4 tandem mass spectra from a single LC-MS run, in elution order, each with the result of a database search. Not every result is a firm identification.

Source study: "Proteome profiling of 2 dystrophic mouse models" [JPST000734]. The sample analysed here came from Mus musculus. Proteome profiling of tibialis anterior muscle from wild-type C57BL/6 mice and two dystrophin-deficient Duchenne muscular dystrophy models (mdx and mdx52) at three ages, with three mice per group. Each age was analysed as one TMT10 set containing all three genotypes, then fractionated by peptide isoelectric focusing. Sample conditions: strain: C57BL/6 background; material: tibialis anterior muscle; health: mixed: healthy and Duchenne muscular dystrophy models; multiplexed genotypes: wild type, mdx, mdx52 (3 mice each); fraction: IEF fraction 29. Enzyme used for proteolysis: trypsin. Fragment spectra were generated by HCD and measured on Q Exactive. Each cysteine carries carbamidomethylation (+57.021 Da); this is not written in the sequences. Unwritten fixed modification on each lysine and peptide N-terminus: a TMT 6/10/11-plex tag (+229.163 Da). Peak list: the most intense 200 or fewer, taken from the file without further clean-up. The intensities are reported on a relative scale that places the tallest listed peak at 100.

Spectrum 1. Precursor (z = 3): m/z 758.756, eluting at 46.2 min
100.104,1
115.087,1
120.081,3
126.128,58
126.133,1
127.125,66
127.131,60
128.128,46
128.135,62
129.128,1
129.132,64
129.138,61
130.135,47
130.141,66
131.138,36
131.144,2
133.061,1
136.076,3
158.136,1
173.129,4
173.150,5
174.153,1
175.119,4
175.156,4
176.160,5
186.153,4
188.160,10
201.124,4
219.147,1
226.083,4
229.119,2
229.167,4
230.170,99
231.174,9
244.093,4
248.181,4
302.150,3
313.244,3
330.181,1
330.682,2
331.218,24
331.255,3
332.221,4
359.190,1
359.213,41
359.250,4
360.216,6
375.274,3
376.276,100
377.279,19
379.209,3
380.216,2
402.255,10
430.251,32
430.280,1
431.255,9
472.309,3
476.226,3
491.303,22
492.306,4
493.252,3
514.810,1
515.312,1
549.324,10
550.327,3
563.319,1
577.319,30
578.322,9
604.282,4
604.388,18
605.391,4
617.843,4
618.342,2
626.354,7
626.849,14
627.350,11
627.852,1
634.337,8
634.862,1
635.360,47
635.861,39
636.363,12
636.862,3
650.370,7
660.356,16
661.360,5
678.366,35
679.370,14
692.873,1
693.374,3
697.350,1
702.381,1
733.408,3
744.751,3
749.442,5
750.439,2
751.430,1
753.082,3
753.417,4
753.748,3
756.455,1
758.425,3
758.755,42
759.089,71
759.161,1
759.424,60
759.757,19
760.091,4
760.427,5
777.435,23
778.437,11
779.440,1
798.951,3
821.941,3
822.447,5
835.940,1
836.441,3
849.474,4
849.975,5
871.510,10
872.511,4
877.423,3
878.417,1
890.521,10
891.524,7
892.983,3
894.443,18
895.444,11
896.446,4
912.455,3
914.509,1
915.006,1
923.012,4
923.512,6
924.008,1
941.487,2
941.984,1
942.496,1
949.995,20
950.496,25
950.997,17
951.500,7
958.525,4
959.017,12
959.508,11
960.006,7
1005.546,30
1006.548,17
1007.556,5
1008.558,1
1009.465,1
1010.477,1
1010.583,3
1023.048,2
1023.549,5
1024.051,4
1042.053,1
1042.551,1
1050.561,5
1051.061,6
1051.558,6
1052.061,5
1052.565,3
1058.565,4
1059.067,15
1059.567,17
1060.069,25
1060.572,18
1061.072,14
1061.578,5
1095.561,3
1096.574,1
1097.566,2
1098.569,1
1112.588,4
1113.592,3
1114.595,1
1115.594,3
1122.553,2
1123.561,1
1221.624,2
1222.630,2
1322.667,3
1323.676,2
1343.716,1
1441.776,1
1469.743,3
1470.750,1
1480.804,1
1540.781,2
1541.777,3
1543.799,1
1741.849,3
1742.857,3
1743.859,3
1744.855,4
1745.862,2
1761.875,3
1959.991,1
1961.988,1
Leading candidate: EAFTVIDQNRD(-h2o)GIIDK (confidence 80%)
Explained peaks: 120.081 is Imm-F, 126.128 is tag reporter, 126.133 is tag reporter, 127.125 is tag reporter, 127.131 is tag reporter, 128.128 is tag reporter, 128.135 is tag reporter, 129.128 is tag reporter, 129.132 is tag reporter, 129.138 is tag reporter, 130.135 is tag reporter, 130.141 is tag reporter, 131.138 is tag reporter, 131.144 is tag reporter, 173.129 is internal TV-CO, 201.124 is internal TV, 229.119 is internal ID, 230.170 is cleaved tag, 231.174 is cleaved tag 13C, 244.093 is internal DQ, 331.218 is a1, 332.221 is a1 13C, 359.213 is b1, 359.250 is y1-NH3, 360.216 is b1 13C, 376.276 is y1, 377.279 is y1 13C, 402.255 is a2, 430.251 is b2, 431.255 is b2 13C, 491.303 is y2, 492.306 is y2 13C, 549.324 is a3, 550.327 is a3 13C, 577.319 is b3, 578.322 is b3 13C, 604.388 is y3, 605.391 is y3 13C, 626.354 is y9-H2O^2+, 626.849 is y9-NH3^2+, 627.350 is y9-NH3^2+ 13C, 627.852 is y9-NH3^2+ 13C2, 635.360 is y9^2+, 635.861 is y9^2+ 13C, 636.363 is y9^2+ 13C2, 636.862 is y9^2+ 13C3, 650.370 is a4, 660.356 is b4-H2O, 661.360 is b4-H2O 13C, 678.366 is b4, 679.370 is b4 13C, 692.873 is y10^2+, 693.374 is b10-H2O^2+, 702.381 is b10^2+, 749.442 is a5, 750.439 is a5 13C, 753.082 is precursor-NH3^3+, 753.417 is precursor-NH3^3+ 13C, 753.748 is precursor-NH3^3+ 13C2, 758.755 is precursor^3+, 759.089 is precursor^3+ 13C, 759.424 is precursor^3+ 13C2, 759.757 is precursor^3+ 13C3, 777.435 is b5, 778.437 is b5 13C, 779.440 is b5 13C2, 798.951 is y12^2+, 835.940 is b13^2+, 849.474 is y13^2+, 849.975 is y13^2+ 13C, 871.510 is y6, 872.511 is y6 13C, 890.521 is b6, 891.524 is b6 13C, 923.012 is y14^2+, 923.512 is y14^2+ 13C, 924.008 is y14^2+ 13C2, 941.487 is b15-NH3^2+, 941.984 is b15-NH3^2+ 13C, 949.995 is b15^2+, 950.496 is b15^2+ 13C, 950.997 is b15^2+ 13C2, 951.500 is b15^2+ 13C3, 958.525 is y15^2+, 1005.546 is b7, 1006.548 is b7 13C, 1007.556 is b7 13C2, 1008.558 is b7 13C3, 1010.583 is y7-NH3, 1115.594 is b8-H2O, 1480.804 is y11-NH3

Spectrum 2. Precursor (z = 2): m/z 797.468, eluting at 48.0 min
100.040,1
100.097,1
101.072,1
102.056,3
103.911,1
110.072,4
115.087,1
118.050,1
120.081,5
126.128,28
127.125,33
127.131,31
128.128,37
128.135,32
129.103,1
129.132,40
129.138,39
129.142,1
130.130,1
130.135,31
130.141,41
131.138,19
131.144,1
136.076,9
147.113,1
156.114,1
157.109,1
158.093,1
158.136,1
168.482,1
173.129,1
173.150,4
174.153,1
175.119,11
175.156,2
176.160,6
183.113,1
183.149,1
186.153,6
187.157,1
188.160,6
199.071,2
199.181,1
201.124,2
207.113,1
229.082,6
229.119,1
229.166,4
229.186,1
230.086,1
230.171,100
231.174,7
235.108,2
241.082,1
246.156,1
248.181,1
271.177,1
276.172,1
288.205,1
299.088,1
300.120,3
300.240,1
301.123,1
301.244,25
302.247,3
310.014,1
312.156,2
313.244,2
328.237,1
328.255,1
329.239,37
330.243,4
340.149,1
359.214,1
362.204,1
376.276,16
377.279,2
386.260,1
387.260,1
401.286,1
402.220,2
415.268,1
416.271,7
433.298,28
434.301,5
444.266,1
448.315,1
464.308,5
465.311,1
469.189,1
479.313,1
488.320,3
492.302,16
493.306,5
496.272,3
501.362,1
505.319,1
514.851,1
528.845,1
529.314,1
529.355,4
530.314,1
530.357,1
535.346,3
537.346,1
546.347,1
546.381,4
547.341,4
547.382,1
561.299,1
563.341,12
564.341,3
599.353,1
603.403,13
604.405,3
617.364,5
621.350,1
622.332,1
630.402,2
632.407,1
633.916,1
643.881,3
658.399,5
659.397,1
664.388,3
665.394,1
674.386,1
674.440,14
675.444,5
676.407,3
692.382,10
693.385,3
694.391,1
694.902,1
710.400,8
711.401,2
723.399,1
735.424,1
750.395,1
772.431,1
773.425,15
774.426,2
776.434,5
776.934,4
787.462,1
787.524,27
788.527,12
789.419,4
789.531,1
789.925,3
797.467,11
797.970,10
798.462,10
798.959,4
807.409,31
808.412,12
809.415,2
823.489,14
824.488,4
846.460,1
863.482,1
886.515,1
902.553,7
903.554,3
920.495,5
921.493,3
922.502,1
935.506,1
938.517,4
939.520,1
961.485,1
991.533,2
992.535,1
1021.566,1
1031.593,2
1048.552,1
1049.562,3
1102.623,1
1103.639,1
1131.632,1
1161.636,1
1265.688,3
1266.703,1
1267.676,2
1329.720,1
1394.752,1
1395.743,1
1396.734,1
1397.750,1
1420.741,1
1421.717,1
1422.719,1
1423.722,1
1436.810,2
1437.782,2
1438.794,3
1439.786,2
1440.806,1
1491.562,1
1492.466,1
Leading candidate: VYAEN(deam)IAGIGK (confidence 99%)
Mods: deamidation on N5; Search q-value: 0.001; Protein: Titin (Ttn, A2ASS6)
Explained peaks: 102.056 is Imm-E, 126.128 is tag reporter, 127.125 is tag reporter, 127.131 is tag reporter, 128.128 is tag reporter, 128.135 is tag reporter, 129.132 is tag reporter, 129.138 is tag reporter, 129.142 is tag reporter, 130.130 is tag reporter, 130.135 is tag reporter, 130.141 is tag reporter, 131.138 is tag reporter, 131.144 is tag reporter, 136.076 is Imm-Y, 201.124 is internal N(deam)I-CO, 207.113 is internal YA-CO, 229.119 is internal N(deam)I, 230.171 is cleaved tag, 231.174 is cleaved tag 13C, 235.108 is internal YA, 301.244 is a1, 302.247 is a1 13C, 329.239 is b1, 330.243 is b1 13C, 376.276 is y1, 377.279 is y1 13C, 416.271 is y2-NH3, 433.298 is y2, 434.301 is y2 13C, 464.308 is a2, 465.311 is a2 13C, 492.302 is b2, 493.306 is b2 13C, 529.355 is y3-NH3, 530.357 is y3-NH3 13C, 535.346 is a3, 546.381 is y3, 547.382 is y3 13C, 563.341 is b3, 564.341 is b3 13C, 603.403 is y4, 604.405 is y4 13C, 664.388 is a4, 665.394 is a4 13C, 674.440 is y5, 675.444 is y5 13C, 692.382 is b4, 693.385 is b4 13C, 694.391 is b4 13C2, 787.524 is y6, 788.527 is y6 13C, 789.531 is y6 13C2, 797.467 is precursor^2+, 797.970 is precursor^2+ 13C, 807.409 is b5, 808.412 is b5 13C, 809.415 is b5 13C2, 902.553 is y7, 903.554 is y7 13C, 920.495 is b6, 921.493 is b6 13C, 922.502 is b6 13C2, 991.533 is b7, 992.535 is b7 13C, 1031.593 is y8, 1048.552 is b8, 1102.623 is y9, 1161.636 is b9, 1265.688 is y10

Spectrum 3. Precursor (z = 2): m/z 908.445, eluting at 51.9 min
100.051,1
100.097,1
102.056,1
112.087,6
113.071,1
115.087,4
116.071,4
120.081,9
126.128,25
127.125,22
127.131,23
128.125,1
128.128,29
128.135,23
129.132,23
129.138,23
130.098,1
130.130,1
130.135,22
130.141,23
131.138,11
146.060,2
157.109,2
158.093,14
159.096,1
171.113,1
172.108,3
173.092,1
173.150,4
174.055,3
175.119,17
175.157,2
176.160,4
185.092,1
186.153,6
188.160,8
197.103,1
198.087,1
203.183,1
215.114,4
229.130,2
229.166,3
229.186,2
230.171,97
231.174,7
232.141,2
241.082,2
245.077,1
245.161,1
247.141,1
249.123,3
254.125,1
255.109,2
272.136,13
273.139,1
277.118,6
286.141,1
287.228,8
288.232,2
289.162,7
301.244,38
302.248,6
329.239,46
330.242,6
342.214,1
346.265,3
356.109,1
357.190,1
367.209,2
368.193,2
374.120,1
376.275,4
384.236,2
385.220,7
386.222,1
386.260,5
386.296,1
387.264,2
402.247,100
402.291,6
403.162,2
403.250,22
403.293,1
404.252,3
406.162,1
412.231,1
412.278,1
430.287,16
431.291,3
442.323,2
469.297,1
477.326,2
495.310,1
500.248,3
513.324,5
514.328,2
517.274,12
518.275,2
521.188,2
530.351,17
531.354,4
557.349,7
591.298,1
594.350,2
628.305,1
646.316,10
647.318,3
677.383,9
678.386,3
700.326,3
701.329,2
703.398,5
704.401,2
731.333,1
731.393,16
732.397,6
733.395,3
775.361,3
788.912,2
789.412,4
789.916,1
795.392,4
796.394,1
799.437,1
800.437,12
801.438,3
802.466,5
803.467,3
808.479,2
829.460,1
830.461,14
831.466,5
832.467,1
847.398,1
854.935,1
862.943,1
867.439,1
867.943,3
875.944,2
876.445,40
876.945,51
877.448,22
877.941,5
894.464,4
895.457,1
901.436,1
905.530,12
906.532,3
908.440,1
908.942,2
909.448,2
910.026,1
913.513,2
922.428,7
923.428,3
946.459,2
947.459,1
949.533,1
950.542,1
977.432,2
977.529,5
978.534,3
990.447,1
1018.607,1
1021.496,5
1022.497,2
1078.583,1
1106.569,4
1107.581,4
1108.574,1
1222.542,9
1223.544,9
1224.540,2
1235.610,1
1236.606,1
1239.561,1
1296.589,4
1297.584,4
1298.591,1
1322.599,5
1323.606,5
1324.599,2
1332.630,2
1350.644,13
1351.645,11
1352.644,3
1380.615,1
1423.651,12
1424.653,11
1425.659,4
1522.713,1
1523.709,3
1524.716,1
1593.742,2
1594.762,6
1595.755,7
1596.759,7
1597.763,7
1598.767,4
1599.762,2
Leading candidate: VTM(ox)W(diox)VFEEDIGGR (confidence 90%)
Mods: oxidation on M3 and dioxidation on W4; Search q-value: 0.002; Protein: Glycerol-3-phosphate dehydrogenase [NAD(+)], cytoplasmic (Gpd1, P13707)
Explained peaks: 102.056 is Imm-E, 112.087 is Imm-R-NH3, 120.081 is Imm-F, 126.128 is tag reporter, 127.125 is tag reporter, 127.131 is tag reporter, 128.125 is tag reporter, 128.128 is tag reporter, 128.135 is tag reporter, 129.132 is tag reporter, 129.138 is tag reporter, 130.130 is tag reporter, 130.135 is tag reporter, 130.141 is tag reporter, 131.138 is tag reporter, 157.109 is y1-H2O, 158.093 is y1-NH3, 159.096 is y1-NH3 13C, 171.113 is internal IG, 175.119 is y1, 215.114 is y2-NH3, 230.171 is cleaved tag, 231.174 is cleaved tag 13C, 232.141 is y2, 245.077 is internal ED, 249.123 is internal FE-CO, 272.136 is y3-NH3, 273.139 is y3-NH3 13C, 277.118 is internal FE, 286.141 is internal DIG, 289.162 is y3, 301.244 is a1, 302.248 is a1 13C, 329.239 is b1, 330.242 is b1 13C, 356.109 is internal EED-H2O, 374.120 is internal EED, 384.236 is y4-H2O, 385.220 is y4-NH3, 386.222 is y4-NH3 13C, 402.247 is y4, 402.291 is a2, 403.250 is y4 13C, 403.293 is a2 13C, 404.252 is y4 13C2, 406.162 is internal FEE, 412.278 is b2-H2O, 430.287 is b2, 431.291 is b2 13C, 500.248 is y5-NH3, 513.324 is b3-CH4SO, 514.328 is b3-CH4SO 13C, 517.274 is y5, 518.275 is y5 13C, 521.188 is internal FEED, 628.305 is y6-H2O, 646.316 is y6, 647.318 is y6 13C, 731.393 is b4-CH4SO, 732.397 is b4-CH4SO 13C, 733.395 is b4-CH4SO 13C2, 775.361 is y7, 795.392 is b4, 796.394 is b4 13C, 830.461 is b5-CH4SO, 831.466 is b5-CH4SO 13C, 832.467 is b5-CH4SO 13C2, 876.445 is b5-H2O, 877.448 is b5-H2O 13C, 894.464 is b5, 908.440 is precursor^2+, 908.942 is precursor^2+ 13C, 909.448 is precursor^2+ 13C2, 922.428 is y8, 923.428 is y8 13C, 977.529 is b6-CH4SO, 978.534 is b6-CH4SO 13C, 1021.496 is y9, 1022.497 is y9 13C, 1106.569 is b7-CH4SO, 1107.581 is b7-CH4SO 13C, 1222.542 is y10-NH3, 1223.544 is y10-NH3 13C, 1224.540 is y10-NH3 13C2, 1235.610 is b8-CH4SO, 1236.606 is b8-CH4SO 13C, 1239.561 is y10, 1322.599 is y11-CH4SO, 1323.606 is y11-CH4SO 13C, 1324.599 is y11-CH4SO 13C2, 1350.644 is b9-CH4SO, 1351.645 is b9-CH4SO 13C, 1352.644 is b9-CH4SO 13C2, 1423.651 is y12-CH4SO, 1424.653 is y12-CH4SO 13C, 1425.659 is y12-CH4SO 13C2

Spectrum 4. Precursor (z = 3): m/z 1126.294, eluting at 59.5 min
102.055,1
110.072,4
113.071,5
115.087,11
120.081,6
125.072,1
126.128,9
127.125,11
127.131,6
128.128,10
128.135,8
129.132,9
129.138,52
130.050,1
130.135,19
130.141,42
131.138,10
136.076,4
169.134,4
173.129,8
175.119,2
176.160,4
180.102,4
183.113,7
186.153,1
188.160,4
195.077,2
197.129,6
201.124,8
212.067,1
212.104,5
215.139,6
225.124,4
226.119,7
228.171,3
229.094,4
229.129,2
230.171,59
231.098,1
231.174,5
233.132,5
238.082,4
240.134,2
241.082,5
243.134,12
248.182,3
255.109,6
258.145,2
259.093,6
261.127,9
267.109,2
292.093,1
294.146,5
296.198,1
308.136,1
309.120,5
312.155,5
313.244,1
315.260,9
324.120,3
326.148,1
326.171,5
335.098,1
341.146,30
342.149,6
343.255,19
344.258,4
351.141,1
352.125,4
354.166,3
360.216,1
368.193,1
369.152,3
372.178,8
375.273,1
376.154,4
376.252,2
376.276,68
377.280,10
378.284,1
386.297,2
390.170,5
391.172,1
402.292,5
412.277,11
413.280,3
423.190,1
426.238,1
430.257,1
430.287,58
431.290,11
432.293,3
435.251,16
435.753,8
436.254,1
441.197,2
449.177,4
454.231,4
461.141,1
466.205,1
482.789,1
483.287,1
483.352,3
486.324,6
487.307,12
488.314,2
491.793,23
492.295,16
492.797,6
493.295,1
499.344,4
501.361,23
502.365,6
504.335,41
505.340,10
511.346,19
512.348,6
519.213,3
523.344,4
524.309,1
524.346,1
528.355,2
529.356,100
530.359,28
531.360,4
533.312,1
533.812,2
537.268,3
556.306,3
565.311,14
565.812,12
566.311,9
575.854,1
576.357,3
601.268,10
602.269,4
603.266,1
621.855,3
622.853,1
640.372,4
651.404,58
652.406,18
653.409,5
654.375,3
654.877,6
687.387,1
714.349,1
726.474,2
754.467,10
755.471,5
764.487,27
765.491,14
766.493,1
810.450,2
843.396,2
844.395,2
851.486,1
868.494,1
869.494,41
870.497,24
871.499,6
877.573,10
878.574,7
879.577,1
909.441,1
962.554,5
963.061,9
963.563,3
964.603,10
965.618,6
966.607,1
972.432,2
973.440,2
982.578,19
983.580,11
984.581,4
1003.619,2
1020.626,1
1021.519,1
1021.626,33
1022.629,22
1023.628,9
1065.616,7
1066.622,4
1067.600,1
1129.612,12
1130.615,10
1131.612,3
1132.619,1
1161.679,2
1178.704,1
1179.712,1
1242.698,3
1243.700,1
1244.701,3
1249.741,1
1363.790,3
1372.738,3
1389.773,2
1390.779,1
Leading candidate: LSVPQDLM(ox)IEELSLRN(deam)NRGSLLFQK via the M+1 peak (confidence 50%); alternatively LSVPQDLM(ox)IEELSLRNN(deam)RGSLLFQK via the M+1 peak (confidence 35%)
Protein: Myozenin-3 (Myoz3, Q8R4E4)
Explained peaks (best match): 102.055 is Imm-E, 120.081 is Imm-F, 126.128 is tag reporter, 127.125 is tag reporter, 127.131 is tag reporter, 128.128 is tag reporter, 128.135 is tag reporter, 129.132 is tag reporter, 129.138 is tag reporter, 130.135 is tag reporter, 130.141 is tag reporter, 131.138 is tag reporter, 169.134 is internal VP-CO, 173.129 is internal LS-CO, 183.113 is internal LS-H2O, 197.129 is internal VP, 201.124 is internal LS, 215.139 is internal IE-CO, 225.124 is internal IE-H2O, 226.119 is internal PQ, 230.171 is cleaved tag, 231.098 is internal EE-CO, 231.174 is cleaved tag 13C, 233.132 is internal LM(ox)-CO, 240.134 is internal GSL-H2O, 241.082 is internal EE-H2O, 243.134 is internal IE, 258.145 is internal GSL, 259.093 is internal EE, 261.127 is internal LM(ox), 315.260 is a1, 341.146 is internal PQD, 342.149 is internal PQD 13C, 343.255 is b1, 344.258 is b1 13C, 354.166 is internal IEE-H2O, 372.178 is internal IEE, 376.154 is internal DLM(ox), 376.276 is y1, 377.280 is y1 13C, 378.284 is y1 13C2, 390.170 is internal M(ox)IE, 391.172 is internal M(ox)IE 13C, 402.292 is a2, 412.277 is b2-H2O, 413.280 is b2-H2O 13C, 430.287 is b2, 431.290 is b2 13C, 432.293 is b2 13C2, 454.231 is internal PQDL, 486.324 is y2-H2O, 487.307 is y2-NH3, 488.314 is y2-NH3 13C, 501.361 is a3, 502.365 is a3 13C, 504.335 is y2, 505.340 is y2 13C, 511.346 is b3-H2O, 512.348 is b3-H2O 13C, 519.213 is internal M(ox)IEE, 529.356 is b3, 530.359 is b3 13C, 531.360 is b3 13C2, 601.268 is internal PQDLM(ox), 602.269 is internal PQDLM(ox) 13C, 651.404 is y3, 652.406 is y3 13C, 653.409 is y3 13C2, 714.349 is internal PQDLM(ox)I, 726.474 is a5, 754.467 is b5, 755.471 is b5 13C, 764.487 is y4, 765.491 is y4 13C, 766.493 is y4 13C2, 851.486 is b6-H2O, 869.494 is b6, 870.497 is b6 13C, 871.499 is b6 13C2, 877.573 is y5, 878.574 is y5 13C, 879.577 is y5 13C2, 964.603 is y6, 982.578 is b7, 983.580 is b7 13C, 984.581 is b7 13C2, 1003.619 is y7-H2O, 1021.626 is y7, 1022.629 is y7 13C, 1023.628 is y7 13C2, 1065.616 is b8-CH4SO, 1066.622 is b8-CH4SO 13C, 1067.600 is y16^2+, 1129.612 is b8, 1130.615 is b8 13C, 1131.612 is b8 13C2, 1132.619 is b8 13C3, 1178.704 is b9-CH4SO, 1179.712 is b9-CH4SO 13C, 1242.698 is b9, 1243.700 is b9 13C, 1389.773 is y10-NH3, 1390.779 is y10-NH3 13C